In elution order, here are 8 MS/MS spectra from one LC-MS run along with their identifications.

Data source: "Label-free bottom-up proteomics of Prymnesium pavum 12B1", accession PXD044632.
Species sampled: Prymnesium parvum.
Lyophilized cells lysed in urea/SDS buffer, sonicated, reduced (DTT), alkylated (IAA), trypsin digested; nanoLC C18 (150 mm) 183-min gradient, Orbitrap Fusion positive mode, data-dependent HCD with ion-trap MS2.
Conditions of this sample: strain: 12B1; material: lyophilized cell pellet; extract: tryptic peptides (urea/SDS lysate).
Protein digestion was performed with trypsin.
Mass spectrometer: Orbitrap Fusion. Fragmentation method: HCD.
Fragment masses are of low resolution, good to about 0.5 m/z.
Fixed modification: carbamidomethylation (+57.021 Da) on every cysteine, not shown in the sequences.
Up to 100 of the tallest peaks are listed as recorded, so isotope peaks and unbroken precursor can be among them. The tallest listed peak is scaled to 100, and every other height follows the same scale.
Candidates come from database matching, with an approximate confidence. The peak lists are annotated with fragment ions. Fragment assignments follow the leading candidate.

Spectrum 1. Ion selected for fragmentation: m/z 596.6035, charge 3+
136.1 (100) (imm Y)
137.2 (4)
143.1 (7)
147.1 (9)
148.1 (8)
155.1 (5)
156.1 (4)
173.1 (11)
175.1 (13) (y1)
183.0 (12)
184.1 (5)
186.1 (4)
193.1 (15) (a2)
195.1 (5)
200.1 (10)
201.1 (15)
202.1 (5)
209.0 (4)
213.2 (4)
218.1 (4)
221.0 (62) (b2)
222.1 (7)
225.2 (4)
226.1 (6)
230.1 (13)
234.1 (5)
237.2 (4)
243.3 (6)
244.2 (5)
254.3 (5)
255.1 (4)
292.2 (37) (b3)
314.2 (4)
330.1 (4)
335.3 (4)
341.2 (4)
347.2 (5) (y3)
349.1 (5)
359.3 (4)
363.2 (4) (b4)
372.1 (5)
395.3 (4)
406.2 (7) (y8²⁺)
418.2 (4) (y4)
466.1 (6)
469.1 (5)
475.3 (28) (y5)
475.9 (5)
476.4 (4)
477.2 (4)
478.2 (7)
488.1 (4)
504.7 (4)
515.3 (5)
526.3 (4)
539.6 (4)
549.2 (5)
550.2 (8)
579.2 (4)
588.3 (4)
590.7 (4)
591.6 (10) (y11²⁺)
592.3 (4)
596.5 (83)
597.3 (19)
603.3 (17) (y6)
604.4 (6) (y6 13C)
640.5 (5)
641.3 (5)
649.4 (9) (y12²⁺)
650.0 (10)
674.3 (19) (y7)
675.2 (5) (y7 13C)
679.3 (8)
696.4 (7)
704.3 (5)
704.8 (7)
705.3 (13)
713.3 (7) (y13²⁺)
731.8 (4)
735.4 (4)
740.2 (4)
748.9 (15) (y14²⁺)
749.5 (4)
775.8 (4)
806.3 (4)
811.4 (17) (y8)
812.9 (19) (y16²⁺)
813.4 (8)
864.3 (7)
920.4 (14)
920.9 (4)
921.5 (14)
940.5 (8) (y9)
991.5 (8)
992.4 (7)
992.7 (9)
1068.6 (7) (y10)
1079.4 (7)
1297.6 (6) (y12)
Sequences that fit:
1) YGAAQDNQEHAQGATAR	0.99
Precursor mass error: -5.4 ppm; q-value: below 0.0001; Species: Prymnesium parvum

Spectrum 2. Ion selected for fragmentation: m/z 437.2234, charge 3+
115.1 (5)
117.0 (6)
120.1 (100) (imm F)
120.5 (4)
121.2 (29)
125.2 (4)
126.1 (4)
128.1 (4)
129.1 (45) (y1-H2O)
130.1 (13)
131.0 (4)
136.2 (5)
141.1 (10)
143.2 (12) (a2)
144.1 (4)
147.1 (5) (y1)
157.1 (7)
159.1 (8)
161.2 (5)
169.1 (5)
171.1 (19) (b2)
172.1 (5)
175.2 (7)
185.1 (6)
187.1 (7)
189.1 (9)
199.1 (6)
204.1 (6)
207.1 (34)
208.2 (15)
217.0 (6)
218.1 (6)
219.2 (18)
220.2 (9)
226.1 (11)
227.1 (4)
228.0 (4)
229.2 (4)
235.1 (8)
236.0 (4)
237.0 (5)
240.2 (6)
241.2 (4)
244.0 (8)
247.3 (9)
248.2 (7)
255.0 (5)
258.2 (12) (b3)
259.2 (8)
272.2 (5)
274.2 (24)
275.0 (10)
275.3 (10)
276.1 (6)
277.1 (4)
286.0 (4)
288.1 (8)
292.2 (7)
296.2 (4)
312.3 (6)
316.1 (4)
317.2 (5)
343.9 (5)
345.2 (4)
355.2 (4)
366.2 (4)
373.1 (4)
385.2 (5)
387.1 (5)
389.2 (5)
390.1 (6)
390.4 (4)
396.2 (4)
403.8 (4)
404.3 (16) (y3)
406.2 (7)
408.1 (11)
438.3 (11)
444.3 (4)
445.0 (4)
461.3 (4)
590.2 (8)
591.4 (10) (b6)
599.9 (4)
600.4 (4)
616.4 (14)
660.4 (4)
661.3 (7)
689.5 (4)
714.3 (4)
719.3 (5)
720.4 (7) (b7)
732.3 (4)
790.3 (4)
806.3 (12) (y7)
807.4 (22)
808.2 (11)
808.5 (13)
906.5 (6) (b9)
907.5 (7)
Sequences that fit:
1) LGSFVSEADKEK	0.99
Precursor mass error: -5.9 ppm; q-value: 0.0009; Species: Prymnesium parvum

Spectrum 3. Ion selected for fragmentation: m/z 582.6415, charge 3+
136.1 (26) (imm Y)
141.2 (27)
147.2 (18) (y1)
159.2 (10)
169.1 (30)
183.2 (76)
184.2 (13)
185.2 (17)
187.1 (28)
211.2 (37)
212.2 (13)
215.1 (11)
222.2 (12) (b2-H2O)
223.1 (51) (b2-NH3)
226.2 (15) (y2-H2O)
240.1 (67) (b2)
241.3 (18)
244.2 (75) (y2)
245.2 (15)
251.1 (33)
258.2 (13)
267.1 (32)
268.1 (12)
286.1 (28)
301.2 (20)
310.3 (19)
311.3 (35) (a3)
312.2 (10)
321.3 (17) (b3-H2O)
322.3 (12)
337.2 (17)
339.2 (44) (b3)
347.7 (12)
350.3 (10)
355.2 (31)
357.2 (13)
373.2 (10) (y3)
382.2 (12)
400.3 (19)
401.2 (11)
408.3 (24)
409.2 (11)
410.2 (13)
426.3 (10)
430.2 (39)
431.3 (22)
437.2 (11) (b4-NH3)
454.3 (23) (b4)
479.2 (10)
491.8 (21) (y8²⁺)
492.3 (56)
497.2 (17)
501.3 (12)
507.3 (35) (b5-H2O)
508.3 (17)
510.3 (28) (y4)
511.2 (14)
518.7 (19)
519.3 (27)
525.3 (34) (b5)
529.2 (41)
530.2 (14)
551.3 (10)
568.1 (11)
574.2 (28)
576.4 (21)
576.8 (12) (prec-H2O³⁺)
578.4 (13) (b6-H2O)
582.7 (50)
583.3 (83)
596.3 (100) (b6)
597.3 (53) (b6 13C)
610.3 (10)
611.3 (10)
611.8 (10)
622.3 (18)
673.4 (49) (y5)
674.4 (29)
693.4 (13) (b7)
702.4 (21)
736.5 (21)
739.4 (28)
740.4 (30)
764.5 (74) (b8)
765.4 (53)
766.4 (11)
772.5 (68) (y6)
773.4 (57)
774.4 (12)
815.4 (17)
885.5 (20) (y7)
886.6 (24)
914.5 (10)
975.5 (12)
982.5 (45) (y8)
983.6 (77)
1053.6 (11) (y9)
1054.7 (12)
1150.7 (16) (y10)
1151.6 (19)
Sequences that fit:
1) [-17.0265]-QKVDAAPAPIVYHEPK	0.99
Precursor mass error: -7.0 ppm; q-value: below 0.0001

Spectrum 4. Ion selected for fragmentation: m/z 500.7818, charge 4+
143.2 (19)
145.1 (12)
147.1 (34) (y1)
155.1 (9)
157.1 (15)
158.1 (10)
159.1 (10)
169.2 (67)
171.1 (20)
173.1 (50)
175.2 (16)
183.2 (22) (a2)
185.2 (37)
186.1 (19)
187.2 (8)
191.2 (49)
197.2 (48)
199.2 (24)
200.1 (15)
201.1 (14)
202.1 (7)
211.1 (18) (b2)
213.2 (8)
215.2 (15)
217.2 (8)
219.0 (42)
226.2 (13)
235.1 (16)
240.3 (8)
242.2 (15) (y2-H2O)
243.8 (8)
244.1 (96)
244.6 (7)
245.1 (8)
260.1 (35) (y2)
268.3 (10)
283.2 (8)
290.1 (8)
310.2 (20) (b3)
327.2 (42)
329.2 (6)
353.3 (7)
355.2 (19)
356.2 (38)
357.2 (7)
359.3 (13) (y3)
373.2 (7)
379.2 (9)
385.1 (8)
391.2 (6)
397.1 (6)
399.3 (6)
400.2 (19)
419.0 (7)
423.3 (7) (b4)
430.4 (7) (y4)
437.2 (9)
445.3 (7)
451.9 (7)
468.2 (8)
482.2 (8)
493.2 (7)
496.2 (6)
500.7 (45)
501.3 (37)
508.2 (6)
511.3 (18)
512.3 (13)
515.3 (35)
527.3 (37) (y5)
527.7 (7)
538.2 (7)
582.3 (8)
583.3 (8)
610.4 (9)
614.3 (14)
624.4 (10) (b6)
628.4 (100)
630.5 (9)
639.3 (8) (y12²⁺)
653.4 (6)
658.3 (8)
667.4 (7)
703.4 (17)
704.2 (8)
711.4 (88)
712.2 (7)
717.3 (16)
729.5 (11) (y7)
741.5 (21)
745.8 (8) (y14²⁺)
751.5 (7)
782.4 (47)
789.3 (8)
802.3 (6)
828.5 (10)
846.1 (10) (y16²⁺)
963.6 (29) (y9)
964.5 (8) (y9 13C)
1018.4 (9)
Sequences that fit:
1) IPVISNVDAKPHSDPAVIK	0.99
Precursor mass error: -6.1 ppm; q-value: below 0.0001; Species: Prymnesium parvum

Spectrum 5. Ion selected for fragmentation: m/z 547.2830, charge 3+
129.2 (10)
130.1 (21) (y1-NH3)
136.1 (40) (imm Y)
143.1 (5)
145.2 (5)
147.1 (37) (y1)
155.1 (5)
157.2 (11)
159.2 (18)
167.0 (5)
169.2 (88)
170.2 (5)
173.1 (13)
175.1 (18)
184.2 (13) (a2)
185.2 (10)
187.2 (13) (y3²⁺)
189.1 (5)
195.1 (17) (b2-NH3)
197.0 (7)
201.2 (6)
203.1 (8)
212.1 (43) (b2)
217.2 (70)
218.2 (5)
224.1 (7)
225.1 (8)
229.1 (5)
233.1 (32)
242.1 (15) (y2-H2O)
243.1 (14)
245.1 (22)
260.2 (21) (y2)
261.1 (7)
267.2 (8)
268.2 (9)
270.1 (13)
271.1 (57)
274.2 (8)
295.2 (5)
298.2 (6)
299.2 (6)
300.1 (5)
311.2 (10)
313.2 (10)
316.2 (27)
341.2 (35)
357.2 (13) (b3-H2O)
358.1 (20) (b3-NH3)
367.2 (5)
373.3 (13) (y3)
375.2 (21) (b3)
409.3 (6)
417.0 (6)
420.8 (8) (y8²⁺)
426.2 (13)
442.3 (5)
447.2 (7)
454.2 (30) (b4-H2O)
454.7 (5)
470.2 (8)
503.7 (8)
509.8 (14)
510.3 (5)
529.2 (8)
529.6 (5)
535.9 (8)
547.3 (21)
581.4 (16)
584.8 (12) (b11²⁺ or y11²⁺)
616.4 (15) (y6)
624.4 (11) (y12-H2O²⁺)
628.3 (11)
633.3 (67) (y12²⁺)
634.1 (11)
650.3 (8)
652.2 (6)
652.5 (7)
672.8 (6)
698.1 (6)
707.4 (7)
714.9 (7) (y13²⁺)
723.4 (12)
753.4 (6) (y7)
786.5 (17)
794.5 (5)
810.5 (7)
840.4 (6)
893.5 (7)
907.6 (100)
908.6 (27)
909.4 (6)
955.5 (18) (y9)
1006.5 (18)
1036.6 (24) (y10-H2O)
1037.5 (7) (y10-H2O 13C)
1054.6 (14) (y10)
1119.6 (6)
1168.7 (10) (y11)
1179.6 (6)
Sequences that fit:
1) NPYPNVDSHSGVLLK	0.99
Precursor mass error: -5.7 ppm; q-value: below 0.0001; Species: Prymnesium parvum

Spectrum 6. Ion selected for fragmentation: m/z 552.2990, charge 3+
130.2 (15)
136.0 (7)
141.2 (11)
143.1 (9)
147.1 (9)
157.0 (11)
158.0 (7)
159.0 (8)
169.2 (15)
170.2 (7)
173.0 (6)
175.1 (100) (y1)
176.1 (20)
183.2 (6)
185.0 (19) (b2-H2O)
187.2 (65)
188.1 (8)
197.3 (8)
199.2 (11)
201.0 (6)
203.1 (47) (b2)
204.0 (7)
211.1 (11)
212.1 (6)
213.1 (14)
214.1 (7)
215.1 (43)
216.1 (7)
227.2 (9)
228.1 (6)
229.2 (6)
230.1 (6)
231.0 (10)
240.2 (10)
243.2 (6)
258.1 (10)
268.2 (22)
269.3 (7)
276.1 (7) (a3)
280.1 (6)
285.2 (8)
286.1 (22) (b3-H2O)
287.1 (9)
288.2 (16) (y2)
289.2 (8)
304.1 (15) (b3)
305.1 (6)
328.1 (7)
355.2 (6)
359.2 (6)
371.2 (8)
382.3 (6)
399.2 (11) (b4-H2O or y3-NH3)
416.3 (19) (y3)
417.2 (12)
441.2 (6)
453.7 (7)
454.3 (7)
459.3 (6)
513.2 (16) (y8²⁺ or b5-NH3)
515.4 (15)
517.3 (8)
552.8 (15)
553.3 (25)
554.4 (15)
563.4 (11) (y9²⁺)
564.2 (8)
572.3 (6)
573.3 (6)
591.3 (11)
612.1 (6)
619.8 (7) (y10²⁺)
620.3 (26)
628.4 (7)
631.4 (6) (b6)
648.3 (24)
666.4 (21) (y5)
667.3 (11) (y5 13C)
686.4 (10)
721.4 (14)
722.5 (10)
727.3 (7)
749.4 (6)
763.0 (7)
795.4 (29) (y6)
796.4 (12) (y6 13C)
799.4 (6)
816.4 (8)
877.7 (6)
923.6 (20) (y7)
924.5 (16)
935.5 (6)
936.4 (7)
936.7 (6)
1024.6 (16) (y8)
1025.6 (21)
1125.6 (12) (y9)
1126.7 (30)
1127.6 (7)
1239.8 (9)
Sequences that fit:
1) MATLLTTQELHQLR	0.99
Precursor mass error: -7.3 ppm; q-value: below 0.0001; Species: Prymnesium parvum

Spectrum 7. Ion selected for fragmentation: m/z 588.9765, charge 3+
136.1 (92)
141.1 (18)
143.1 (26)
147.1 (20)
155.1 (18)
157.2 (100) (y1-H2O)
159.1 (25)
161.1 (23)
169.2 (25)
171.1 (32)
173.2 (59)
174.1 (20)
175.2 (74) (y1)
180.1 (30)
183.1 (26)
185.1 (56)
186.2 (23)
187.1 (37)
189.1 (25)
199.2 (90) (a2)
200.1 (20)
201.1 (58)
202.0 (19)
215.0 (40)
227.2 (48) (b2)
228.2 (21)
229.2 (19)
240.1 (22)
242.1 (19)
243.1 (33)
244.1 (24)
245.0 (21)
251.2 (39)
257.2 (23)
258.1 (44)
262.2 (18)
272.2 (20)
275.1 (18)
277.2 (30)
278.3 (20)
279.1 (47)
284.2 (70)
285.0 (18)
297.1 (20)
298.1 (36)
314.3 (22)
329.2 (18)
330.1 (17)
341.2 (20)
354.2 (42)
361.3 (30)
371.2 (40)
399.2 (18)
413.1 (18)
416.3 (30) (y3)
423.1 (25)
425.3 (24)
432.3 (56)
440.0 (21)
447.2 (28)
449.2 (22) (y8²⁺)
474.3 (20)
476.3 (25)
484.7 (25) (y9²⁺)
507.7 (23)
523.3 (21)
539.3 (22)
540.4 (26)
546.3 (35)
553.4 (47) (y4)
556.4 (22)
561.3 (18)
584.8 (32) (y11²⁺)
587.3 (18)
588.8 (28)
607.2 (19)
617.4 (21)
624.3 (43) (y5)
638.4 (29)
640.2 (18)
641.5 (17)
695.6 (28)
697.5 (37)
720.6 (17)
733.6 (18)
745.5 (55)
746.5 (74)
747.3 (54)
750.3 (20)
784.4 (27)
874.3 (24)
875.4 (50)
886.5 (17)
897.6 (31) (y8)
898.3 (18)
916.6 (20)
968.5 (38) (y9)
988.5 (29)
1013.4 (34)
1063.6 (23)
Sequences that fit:
1) LLQELAEASDAAHLQR	0.99
Precursor mass error: -5.1 ppm; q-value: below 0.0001; Species: Prymnesium parvum

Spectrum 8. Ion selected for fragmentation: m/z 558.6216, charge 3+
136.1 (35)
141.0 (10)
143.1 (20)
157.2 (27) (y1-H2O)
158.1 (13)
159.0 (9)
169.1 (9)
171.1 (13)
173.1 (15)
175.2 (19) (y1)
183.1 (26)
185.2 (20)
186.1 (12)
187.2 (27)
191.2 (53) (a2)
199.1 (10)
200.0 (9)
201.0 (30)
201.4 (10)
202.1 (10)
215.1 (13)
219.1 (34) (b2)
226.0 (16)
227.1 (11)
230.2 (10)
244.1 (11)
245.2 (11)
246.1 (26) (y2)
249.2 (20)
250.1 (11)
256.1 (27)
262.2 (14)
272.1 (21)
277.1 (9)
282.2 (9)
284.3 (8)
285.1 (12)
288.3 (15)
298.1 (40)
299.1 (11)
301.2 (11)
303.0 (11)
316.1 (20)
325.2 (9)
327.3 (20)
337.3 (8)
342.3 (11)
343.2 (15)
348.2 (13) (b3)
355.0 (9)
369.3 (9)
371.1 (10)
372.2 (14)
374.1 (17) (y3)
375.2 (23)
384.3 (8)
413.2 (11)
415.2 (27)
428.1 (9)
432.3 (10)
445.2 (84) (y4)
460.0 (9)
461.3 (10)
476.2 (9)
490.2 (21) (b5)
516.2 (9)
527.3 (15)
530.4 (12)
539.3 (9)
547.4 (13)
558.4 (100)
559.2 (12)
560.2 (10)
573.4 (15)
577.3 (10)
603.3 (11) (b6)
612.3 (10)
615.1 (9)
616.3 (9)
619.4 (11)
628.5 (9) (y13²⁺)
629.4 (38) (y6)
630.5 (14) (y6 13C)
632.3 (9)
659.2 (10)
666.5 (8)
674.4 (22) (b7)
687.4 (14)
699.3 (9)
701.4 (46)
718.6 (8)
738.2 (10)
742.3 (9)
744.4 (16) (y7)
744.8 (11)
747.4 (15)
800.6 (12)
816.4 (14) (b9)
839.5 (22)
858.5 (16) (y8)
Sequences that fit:
1) AFEAALAAANDALAQAR	0.99
Precursor mass error: -6.2 ppm; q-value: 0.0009; Species: Prymnesium parvum